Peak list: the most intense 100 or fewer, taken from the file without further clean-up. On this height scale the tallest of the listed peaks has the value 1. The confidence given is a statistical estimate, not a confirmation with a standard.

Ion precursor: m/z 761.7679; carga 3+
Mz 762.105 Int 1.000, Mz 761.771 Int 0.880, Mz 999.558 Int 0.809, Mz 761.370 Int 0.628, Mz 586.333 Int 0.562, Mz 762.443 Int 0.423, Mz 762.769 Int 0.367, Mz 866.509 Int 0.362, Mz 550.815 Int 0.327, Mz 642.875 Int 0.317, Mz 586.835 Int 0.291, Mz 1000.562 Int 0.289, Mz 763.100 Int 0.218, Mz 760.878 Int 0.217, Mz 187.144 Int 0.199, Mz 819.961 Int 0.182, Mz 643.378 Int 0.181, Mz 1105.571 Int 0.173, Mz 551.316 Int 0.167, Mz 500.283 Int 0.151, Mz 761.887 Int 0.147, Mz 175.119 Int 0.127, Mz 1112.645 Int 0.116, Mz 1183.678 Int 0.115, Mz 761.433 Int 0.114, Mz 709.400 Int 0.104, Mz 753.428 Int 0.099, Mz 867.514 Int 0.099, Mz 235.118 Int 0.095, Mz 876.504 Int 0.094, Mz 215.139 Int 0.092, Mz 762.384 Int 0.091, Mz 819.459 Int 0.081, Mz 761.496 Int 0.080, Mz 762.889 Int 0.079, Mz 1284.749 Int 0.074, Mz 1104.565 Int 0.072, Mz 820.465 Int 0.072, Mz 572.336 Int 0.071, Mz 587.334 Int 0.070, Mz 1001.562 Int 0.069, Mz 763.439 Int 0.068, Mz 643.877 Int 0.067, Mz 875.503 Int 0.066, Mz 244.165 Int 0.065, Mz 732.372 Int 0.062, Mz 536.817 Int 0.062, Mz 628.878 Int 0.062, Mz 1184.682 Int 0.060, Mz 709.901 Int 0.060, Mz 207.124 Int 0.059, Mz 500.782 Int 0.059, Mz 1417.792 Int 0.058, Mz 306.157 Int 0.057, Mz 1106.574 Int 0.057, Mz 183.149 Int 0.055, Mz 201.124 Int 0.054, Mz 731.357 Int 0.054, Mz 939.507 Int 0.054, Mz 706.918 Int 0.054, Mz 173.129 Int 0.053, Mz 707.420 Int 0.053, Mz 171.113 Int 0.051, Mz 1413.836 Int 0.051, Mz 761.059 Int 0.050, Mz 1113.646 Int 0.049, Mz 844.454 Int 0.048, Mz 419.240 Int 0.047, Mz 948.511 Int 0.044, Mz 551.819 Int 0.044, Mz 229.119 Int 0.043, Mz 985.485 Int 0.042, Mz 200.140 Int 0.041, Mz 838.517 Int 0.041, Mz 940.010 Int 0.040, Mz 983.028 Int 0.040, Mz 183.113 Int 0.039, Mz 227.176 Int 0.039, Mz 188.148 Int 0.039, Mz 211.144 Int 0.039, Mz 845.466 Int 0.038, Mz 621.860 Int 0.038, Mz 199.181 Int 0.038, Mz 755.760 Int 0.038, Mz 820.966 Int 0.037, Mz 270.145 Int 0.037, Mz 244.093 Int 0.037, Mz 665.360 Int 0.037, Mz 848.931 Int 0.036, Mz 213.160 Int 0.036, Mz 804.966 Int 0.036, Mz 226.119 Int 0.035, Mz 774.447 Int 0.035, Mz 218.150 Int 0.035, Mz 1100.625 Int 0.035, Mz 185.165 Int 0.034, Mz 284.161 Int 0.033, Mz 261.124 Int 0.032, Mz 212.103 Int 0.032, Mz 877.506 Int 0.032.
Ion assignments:
m/z 175.119: y1
m/z 774.447: y7
m/z 999.558: y9
m/z 500.283: y9++
m/z 1112.645: y10
m/z 1183.678: y11
m/z 1417.792: y13
m/z 709.400: y13++
m/z 753.428: b7
m/z 866.509: b8
m/z 1100.625: b10
m/z 550.815: b10++
m/z 586.333: b11++
m/z 1284.749: b12
m/z 642.875: b12++
m/z 804.966: b15++
m/z 838.517: a8
m/z 755.760: p-H2O+++
m/z 761.771: p+++
m/z 171.113: LG internal
m/z 183.149: LP-CO internal
m/z 199.181: LL-CO internal
m/z 207.124: PH-CO internal
m/z 211.144: LP internal
m/z 226.119: PQ internal
m/z 227.176: LL internal
m/z 235.118: PH internal
m/z 306.157: PHA internal
m/z 419.240: LPHA internal
m/z 500.782: y9++ M+1
m/z 551.316: b10++ M+1
m/z 551.819: b10++ M+2
m/z 586.835: b11++ M+1
m/z 587.334: b11++ M+2
m/z 643.378: b12++ M+1
m/z 643.877: b12++ M+2
m/z 709.901: y13++ M+1
m/z 762.105: p+++ M+1
m/z 762.443: p+++ M+2
m/z 867.514: b8 M+1
m/z 1000.562: y9 M+1
m/z 1001.562: y9 M+2
m/z 1113.646: y10 M+1
m/z 1184.682: y11 M+1
Assignment: RSPELGLLPHALPQVVQSSVR (firm)
Formula: C101H171N31O29; Calculated mass: 2282.2859 Da; Explained intensity: 62%; Bonds covered: 8 of 20; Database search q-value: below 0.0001; Neutral mass: 2282.282 Da

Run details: The sample comes from Drosophila melanogaster. Sample conditions: strain: S2R+; material: cells; genotype: control knockdown (lacZ dsRNA). Protein cleavage by trypsin. The measurements used Q Exactive Plus as the mass spectrometer and HCD for fragmentation.